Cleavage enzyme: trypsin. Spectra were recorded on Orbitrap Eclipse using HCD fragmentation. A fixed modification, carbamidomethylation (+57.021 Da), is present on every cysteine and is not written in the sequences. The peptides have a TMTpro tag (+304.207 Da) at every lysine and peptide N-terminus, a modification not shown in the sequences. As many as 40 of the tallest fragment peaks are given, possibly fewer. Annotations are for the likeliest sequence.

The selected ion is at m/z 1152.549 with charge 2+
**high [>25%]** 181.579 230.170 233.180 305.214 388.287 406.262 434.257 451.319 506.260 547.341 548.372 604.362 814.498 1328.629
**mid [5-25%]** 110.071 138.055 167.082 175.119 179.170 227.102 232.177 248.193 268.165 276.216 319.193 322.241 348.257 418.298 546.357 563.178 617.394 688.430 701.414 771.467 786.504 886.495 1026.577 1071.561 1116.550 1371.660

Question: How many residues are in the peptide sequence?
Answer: 15 residues long.

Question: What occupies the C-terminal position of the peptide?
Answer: Lysine (K)

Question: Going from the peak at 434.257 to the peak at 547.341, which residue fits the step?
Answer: The observed gap, 113.084, agrees with the residue mass of leucine or isoleucine (L/I), 113.084.

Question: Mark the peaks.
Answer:
451.32 y(1)
548.37 y(2)
434.26 b(1)
547.34 b(2)
604.36 b(3)
701.41 b(4)
814.50 b(5)
1026.58 b(7)
1371.66 b(10)
617.39 y(3)-H3PO4
688.43 y(4)-H3PO4
406.26 a(1)
786.50 a(5)
268.17 int LGP
305.21 whole tag

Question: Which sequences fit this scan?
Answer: ELGPLPDDDDM[+15.9949]AS[+79.9663]PK
Assignment confidence: near certain

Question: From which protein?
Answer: Protein polybromo-1 (Pbrm1, Q8BSQ9), residues 624 to 638.

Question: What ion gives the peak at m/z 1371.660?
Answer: Ion b(10) is the peak at m/z 1371.660: the first 10 residues (ELGPLPDDDD), charge 1+.

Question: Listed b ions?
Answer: b1, b2, b3, b4, b5, b7 and b10.

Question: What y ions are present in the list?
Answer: y1 and y2.